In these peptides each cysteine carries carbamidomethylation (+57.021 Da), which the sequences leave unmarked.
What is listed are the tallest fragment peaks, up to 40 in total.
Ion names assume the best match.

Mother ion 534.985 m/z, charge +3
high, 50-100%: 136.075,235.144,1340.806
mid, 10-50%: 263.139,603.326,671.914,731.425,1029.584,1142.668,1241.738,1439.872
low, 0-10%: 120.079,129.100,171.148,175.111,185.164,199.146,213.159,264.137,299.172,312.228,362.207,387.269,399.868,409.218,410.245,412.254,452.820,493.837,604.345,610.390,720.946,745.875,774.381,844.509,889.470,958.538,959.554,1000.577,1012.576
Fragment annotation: 136.08 = imm Y | 185.16 = int. VI-28 | 213.16 = int. VI | 235.14 = a2 | 263.14 = b2 | 299.17 = int. IAN | 312.23 = int. VVI | 362.21 = b3 | 412.25 = int. IANL | 603.33 = y5 | 731.43 = y6 | 844.51 = y7 | 1029.58 = y9 | 1142.67 = y10 | 1241.74 = y11 | 1340.81 = y12 | 1439.87 = y13
Candidate sequences: {"YVVVIANLKPVTMR": "99%"}
Mods: none; Elemental formula: C74H127N19O18S; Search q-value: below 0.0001; Precursor neutral mass: 1601.933 Da; Order not shown by the fragments: A6-N7, P10-R14

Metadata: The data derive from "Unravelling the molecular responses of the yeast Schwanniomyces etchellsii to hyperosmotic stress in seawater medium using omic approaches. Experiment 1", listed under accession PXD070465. Sample details: organism: Schwanniomyces etchellsii; strain: CECT 11406; material: yeast cells. Protease used: trypsin. Tandem mass spectra were obtained on TripleTOF 6600+.